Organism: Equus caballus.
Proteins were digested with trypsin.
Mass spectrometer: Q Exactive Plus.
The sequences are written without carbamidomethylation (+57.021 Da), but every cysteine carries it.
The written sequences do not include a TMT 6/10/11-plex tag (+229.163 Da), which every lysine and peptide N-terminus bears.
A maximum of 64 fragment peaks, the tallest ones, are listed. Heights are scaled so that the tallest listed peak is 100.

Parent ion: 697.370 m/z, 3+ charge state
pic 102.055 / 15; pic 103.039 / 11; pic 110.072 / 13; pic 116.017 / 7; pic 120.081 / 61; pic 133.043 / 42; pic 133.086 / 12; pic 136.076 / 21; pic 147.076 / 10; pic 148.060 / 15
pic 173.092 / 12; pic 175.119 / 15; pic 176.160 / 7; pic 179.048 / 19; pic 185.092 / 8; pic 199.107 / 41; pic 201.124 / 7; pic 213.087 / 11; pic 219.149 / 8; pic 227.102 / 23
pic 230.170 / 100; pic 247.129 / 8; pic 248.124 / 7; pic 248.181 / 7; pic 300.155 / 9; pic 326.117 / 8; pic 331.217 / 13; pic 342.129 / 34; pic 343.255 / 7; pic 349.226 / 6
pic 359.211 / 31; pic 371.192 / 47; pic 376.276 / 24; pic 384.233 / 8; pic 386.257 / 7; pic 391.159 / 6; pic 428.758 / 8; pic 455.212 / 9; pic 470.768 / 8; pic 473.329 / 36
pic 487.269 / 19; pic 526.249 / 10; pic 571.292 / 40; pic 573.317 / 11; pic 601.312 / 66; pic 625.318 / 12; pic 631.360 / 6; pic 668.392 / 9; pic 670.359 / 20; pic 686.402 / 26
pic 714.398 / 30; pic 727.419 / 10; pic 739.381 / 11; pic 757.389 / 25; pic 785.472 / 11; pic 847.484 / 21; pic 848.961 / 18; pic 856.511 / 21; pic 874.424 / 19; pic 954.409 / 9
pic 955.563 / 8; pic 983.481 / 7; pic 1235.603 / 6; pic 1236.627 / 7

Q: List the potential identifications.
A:
- EPDVSPELKNEFVE [high]

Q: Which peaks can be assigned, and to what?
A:
148.06 y1
247.13 y2
359.21 b1
571.29 b3
670.36 b4
757.39 b5
983.48 b7
727.42 b9^2+
848.96 b11^2+
739.38 b5-18
331.22 a1
391.16 int(NEF)
102.06 immonium E
120.08 immonium F
230.17 whole tag

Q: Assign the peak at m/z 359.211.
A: m/z: 359.211 | Ion: b1 | Description: the first residue (E), charge 1+

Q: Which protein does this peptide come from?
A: Lipocalin/cytosolic fatty-acid binding domain-containing protein (LOC100056127, A0A3Q2HUS7), residues 165 to 178; the same sequence is also encoded elsewhere (other genes: 1).

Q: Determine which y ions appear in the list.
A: y1 and y2.